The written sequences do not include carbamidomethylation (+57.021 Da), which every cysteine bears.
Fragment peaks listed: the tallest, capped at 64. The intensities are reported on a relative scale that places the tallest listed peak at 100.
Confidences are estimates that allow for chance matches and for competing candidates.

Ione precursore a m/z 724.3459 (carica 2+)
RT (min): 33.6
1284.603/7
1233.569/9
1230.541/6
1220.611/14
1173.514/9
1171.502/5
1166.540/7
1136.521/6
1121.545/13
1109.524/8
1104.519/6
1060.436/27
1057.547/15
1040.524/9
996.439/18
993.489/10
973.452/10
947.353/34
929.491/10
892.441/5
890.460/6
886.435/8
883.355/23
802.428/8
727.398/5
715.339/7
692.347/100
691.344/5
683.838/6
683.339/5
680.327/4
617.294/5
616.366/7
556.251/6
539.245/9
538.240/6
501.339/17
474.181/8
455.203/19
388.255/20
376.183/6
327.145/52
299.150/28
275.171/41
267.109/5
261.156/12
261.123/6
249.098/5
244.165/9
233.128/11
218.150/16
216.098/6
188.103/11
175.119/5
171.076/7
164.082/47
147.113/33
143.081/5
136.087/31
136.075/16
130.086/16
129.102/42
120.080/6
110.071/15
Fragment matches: 147.113 y1, 218.150 y2, 275.171 y3, 388.255 y4, 501.339 y5, 616.366 y6, 892.441 y8, 993.489 y9, 1121.545 y10, 1284.603 y11, 164.082 b1, 327.145 b2, 455.203 b3, 556.251 b4, 947.353 b7, 474.181 b7^2+, 1060.436 b8, 1173.514 b9, 1230.541 b10, 129.102 y1-18, 130.086 y1-17, 727.398 y7-18, 929.491 y9-64, 1057.547 y10-64, 1104.519 y10-17, 1220.611 y11-64, 538.240 b4-18, 883.355 b7-64, 996.439 b8-64, 1109.524 b9-64, 1166.540 b10-64, 136.087 a1, 299.150 a2, 692.347 precursor-64^2+, 715.339 precursor-18^2+, 110.071 immonium H, 136.075 immonium Y
Best hit: [+26.0157]-HYQTM[+15.9949]EDLLGAK
Conf.: fairly high, 85%
Modified residues: an acetaldehyde adduct on the N-terminus and oxidation on M5 | Monoisotopic mass: 1446.6813 Da | Bond coverage: 10 of 11 | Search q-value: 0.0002 | Residues the ladder does not order: M5-E6

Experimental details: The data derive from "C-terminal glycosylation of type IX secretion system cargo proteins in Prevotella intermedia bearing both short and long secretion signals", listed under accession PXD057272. Taxonomy: Prevotella intermedia ATCC 25611 = DSM 20706. Sample conditions: strain: ATCC 25611; medium: brain-heart infusion and tryptic soy broth with hemin, vitamin K and cysteine; time: 24 h growth. Proteolysis was carried out with trypsin. Data were collected on Orbitrap Fusion Lumos.